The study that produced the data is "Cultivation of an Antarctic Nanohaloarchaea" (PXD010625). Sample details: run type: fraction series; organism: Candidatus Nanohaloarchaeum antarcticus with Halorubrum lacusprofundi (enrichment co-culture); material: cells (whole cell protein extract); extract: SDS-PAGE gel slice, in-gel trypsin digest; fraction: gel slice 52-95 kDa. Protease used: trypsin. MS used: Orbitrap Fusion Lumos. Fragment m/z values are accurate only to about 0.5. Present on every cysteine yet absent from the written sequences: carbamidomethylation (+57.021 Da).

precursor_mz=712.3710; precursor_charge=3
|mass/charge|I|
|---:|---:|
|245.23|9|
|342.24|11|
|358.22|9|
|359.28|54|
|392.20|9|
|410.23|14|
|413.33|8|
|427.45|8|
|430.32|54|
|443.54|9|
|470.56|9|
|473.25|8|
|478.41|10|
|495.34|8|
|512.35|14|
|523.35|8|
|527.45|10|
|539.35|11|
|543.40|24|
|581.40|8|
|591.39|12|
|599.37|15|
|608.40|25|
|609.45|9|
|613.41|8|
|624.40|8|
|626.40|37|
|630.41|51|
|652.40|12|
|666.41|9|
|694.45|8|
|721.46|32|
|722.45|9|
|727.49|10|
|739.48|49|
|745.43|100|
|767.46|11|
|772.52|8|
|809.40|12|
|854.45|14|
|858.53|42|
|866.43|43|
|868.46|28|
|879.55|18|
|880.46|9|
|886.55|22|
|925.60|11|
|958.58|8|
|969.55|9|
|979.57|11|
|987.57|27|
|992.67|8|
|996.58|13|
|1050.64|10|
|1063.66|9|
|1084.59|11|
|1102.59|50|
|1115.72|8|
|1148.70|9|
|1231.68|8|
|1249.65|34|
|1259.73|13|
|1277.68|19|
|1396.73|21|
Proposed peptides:
1. QVSPTIIFFDELDSLAPSR (prob. 99%)
Monoisotopic mass: 2134.0946 Da | Error: -1.6 ppm | Explained intensity: 66% | Backbone bonds with an ion: 11 of 18 | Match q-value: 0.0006 | Precursor neutral mass: 2134.091 Da
Labelled peaks: 359.28 [y3+] | 430.32 [y4+] | 543.40 [y5+] | 630.41 [y6+] | 745.43 [y7+] | 858.53 [y8+] | 987.57 [y9+] | 1102.59 [y10+] | 1249.65 [y11+] | 1396.73 [y12+] | 626.40 [b6+] | 739.48 [b7+] | 886.55 [b8+] | 1148.70 [b10+] | 1277.68 [b11+] | 245.23 [y2-NH3+] | 342.24 [y3-NH3+] | 413.33 [y4-NH3+] | 613.41 [y6-NH3+] | 727.49 [y7-H2O+] | 969.55 [y9-H2O+] | 1084.59 [y10-H2O+] | 1231.68 [y11-H2O+] | 495.34 [b5-H2O+] | 608.40 [b6-H2O+] | 721.46 [b7-H2O+] | 868.46 [b8-H2O+] | 609.45 [b6-H2O+ isotope]